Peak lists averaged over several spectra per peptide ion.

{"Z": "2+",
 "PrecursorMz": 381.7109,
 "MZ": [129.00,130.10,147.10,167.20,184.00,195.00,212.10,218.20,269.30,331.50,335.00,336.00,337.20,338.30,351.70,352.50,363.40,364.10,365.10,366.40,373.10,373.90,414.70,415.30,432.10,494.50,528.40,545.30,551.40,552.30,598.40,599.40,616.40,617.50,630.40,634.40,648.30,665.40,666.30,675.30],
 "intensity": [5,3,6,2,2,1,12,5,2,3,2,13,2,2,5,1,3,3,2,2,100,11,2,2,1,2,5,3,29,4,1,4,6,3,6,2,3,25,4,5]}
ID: PNGYLAK (confidence 99%)
Molecular formula: C35H55N9O10
Monoisotopic mass: 761.4072 Da
Explained intensity: 71%
Backbone bonds with an ion: 5 of 6
Protein's organism: Gallus gallus
Stretches of unproven order: Y4-L5
Assignments: 373.10 [parent-H2O++], 551.40 [y5+], 665.40 [y6+], 212.10 [b2+], 616.40 [b6+], 147.10 [y1+], 218.20 [y2+], 552.30 [y5+ 13C], 599.40 [b6-NH3+], 666.30 [y6+ 13C], 648.30 [y6-NH3+], 617.50 [b6+ 13C], 545.30 [b5+], 415.30 [b4-NH3+], 269.30 [b3+]

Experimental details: The sample derives from Gallus gallus. The technique used to fragment the peptides was CID. Fragment m/z values are accurate only to about 0.5.